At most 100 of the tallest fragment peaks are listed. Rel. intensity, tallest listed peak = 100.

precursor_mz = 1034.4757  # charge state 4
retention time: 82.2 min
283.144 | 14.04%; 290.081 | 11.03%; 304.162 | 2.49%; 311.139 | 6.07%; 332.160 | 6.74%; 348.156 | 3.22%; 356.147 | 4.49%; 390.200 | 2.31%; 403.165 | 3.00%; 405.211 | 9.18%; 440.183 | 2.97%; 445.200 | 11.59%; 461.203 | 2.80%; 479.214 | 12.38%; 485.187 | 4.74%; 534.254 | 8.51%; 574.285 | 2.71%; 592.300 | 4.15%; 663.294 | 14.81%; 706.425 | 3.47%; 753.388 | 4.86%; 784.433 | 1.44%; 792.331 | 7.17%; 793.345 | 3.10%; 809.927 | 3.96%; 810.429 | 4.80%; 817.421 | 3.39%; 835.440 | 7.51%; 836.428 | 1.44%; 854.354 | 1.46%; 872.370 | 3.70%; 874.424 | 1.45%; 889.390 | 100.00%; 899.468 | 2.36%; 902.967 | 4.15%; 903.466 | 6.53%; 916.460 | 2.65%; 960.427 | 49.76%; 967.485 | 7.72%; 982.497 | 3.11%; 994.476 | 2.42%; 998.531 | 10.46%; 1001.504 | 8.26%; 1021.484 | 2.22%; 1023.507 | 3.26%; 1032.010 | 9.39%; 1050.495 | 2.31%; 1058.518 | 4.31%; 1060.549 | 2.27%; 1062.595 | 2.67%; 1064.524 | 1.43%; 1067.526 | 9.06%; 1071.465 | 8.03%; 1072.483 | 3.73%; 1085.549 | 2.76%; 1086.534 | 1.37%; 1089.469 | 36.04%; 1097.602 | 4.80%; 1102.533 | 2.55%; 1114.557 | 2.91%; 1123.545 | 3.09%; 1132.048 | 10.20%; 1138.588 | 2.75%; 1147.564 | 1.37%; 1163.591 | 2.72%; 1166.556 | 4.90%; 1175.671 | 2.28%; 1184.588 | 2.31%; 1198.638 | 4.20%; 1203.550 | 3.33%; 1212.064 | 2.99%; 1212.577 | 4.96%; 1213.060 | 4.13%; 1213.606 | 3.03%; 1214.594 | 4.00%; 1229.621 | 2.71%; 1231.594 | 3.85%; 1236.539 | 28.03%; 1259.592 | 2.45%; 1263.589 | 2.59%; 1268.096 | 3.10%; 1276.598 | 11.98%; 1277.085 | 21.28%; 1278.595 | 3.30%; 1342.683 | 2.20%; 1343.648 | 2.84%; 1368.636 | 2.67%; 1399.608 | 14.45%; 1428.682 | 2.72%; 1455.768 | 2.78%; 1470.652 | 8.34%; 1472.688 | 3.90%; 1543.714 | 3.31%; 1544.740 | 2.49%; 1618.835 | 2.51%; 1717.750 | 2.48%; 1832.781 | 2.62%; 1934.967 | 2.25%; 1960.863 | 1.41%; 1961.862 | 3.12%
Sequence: TTFEIKDGETVQRIWEEAEC[Carbamidomethyl]EIAYFEAPEEETER, confident
Mods: carbamidomethylation on C20; Calculated monoisotopic mass: 4133.8688 Da; Precursor mass error: +1.2 ppm; Explained intensity: 72%; Protein match: Surfactin synthase subunit 1 (srfAA, P27206); Taxon: Bacillus subtilis; Precursor neutral mass: 4133.874 Da
Ions assigned: y2 304.162; y3 405.211; y4 534.254; y5 663.294; y6 792.331; y7 889.390; y7^2 445.200; y8 960.427; y9 1089.469; y10 1236.539; y11 1399.608; y12 1470.652; b4 479.214; b5 592.300; b9 1021.484; b13^2 753.388; b14 1618.835; b14^2 809.927; b15^2 902.967; b16^2 967.485; b17^2 1032.010; b18^2 1067.526; b19^2 1132.048; b20^2 1212.064; b21^2 1276.598; b23^2 1368.636; y7-17 872.370; y9-18 1071.465; b3-18 332.160; b4-18 461.203; b5-18 574.285; b8-18 874.424; b17-17^2 1023.507; b18-18^2 1058.518; b19-17^2 1123.545; b20-17^2 1203.550; internal YF-28 283.144; internal EC[Carbamidomethyl] 290.081; internal YF 311.139; internal FEA 348.156; internal PEE 356.147; internal FEI 390.200; internal C[Carbamidomethyl]EI 403.165; internal YFE 440.183; internal PEEE 485.187; b14^2+i 810.429; b15^2+i 903.466

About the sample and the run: organism=Bacillus subtilis. Bacterial protein digestion, phosphopeptide enrichment, LC-MS/MS on a TripleTOF 5600. The sample: extract: phosphopeptide enrichment. The protease used was trypsin. Source instrument: TripleTOF 5600.